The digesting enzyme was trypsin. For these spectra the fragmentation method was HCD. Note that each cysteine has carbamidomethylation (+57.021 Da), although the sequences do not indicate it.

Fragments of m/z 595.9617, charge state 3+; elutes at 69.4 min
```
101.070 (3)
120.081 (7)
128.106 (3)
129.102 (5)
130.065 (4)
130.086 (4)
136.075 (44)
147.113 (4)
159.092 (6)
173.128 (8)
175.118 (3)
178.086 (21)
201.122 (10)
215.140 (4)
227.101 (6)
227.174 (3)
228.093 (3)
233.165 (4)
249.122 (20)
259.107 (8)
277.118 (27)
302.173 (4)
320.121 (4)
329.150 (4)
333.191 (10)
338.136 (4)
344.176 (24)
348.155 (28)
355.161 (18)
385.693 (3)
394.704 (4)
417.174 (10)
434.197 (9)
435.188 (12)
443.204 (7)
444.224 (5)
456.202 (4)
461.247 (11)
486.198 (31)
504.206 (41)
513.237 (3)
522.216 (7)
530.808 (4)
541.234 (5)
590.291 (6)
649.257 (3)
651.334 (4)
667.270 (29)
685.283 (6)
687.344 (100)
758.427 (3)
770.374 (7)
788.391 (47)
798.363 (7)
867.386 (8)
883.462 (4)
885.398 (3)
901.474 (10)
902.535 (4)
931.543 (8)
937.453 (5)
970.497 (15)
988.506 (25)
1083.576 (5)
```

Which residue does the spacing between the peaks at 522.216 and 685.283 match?
A residue mass of 163.063, that of tyrosine (Y), matches the observed gap of 163.067.

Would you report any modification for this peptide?
Yes, it is modified: acetylation on the N-terminus.

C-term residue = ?
Lysine, i.e. K.

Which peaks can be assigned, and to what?
147.113 (y_1 +K), 333.191 (y_2 +W), 461.247 (y_3 +Q), 590.291 (y_4 +E), 687.344 (y_5 +P), 344.176 (y_5++), 788.391 (y_6 +T), 394.704 (y_6++), 901.474 (y_7 +L), 988.506 (y_8 +S), 277.118 (b_2 +[Acetyl]-YA), 348.155 (b_3 +A), 435.188 (b_4 +S), 522.216 (b_5 +S), 685.283 (b_6 +Y), 798.363 (b_7 +L), 885.398 (b_8 +S), 129.102 (y_1-H2O), 130.086 (y_1-NH3), 444.224 (y_3-NH3), 770.374 (y_6-H2O), 385.693 (y_6-H2O++), 883.462 (y_7-H2O), 970.497 (y_8-H2O), 1083.576 (y_9-H2O), 259.107 (b_2-H2O), 417.174 (b_4-H2O), 504.206 (b_5-H2O), 667.270 (b_6-H2O), 867.386 (b_8-H2O), 178.086 (a_1), 249.122 (a_2), 173.128 (int LS-CO), 201.122 (int LS), 215.140 (int LT), 227.101 (int PE), 302.173 (int SLT), 320.121 (int SSY-H2O), 338.136 (int SSY), 355.161 (int PEQ), 101.070 (Q immonium), 136.075 (Y immonium), 159.092 (W immonium)

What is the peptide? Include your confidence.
{"[Acetyl]-YAASSYLSLTPEQWK": "99%"}

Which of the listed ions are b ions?
b2, b3, b4, b5, b6, b7 and b8.

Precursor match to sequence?
Calculation gives m/z 595.9613, hence an error of +0.6 ppm.

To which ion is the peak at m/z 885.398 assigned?
m/z: 885.398 | Ion: b_8 | Description: the first 8 residues (YAASSYLS), charge 1+

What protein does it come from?
Immunoglobulin lambda-1 light chain (P0DOX8), residues 176 to 190; it is shared, with other genes numbering 6.